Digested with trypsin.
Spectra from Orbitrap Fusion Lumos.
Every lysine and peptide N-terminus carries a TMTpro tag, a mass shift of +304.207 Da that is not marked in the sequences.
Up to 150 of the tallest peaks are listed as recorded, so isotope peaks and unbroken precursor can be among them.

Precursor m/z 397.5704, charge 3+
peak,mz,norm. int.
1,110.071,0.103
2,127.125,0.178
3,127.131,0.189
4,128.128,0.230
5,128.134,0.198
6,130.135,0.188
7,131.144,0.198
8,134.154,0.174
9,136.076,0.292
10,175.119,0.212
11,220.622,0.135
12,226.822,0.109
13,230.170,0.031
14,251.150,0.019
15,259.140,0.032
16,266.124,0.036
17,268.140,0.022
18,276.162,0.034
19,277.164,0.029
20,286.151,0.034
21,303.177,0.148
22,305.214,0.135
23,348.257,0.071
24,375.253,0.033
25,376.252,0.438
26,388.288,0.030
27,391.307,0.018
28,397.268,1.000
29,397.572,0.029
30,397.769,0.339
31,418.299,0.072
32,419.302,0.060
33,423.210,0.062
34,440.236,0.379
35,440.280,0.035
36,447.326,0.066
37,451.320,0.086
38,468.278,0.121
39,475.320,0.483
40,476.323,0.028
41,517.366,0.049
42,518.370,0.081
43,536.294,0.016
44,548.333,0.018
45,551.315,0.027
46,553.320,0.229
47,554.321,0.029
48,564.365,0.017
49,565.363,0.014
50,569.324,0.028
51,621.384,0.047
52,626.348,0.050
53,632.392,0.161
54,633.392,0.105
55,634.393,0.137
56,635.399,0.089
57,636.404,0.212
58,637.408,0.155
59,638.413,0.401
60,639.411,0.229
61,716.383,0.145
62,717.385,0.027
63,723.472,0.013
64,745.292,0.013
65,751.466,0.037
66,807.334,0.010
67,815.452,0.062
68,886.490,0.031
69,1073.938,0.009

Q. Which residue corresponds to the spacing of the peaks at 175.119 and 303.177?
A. A residue mass of 128.059, that of glutamine (Q), matches the observed gap of 128.058.

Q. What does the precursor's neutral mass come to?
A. Computed: 1189.689 Da. Method: (m/z − 1.00728) × 3.

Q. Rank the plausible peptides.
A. AVYLHQR [almost certain, 99%]

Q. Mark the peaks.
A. 175.119 [y1], 303.177 [y2], 440.236 [y3], 220.622 [y3 2+], 553.320 [y4], 716.383 [y5], 815.452 [y6], 376.252 [b1], 475.320 [b2], 751.466 [b4], 286.151 [y2-NH3], 423.210 [y3-NH3], 536.294 [y4-NH3], 348.257 [a1], 447.326 [a2], 723.472 [a4], 397.572 [parent 3+], 251.150 [internal LH], 266.124 [internal HQ], 110.071 [immonium H], 136.076 [immonium Y], 305.214 [whole tag], 127.125 [tag reporter], 127.131 [tag reporter], 128.128 [tag reporter], 128.134 [tag reporter], 130.135 [tag reporter], 131.144 [tag reporter], 134.154 [tag reporter], 476.323 [b2 isotope], 554.321 [y4 isotope], 717.385 [y5 isotope]

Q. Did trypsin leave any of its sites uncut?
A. Missed sites: 0.

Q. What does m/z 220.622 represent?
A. The peak at m/z 220.622 is y3 2+: the last 3 residues (HQR), charge 2+.